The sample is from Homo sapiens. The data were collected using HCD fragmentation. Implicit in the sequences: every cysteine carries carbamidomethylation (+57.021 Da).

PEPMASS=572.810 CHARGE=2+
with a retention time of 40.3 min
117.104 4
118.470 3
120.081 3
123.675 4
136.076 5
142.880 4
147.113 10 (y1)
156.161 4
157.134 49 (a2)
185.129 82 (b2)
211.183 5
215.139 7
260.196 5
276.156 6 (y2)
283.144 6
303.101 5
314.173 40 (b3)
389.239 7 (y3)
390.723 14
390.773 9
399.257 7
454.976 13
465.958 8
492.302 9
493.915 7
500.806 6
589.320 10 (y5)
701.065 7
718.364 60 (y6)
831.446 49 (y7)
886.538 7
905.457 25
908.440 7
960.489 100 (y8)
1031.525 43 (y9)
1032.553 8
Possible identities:
  LAQ[Deamidated]IEAEIEK - 0.99
Calculated mass: 1143.6023 Da
Share of listed intensity explained: 71%
Cleavages seen: 8 of 9
Precursor neutral mass: 1143.605 Da
Stretches of unproven order: A6-E7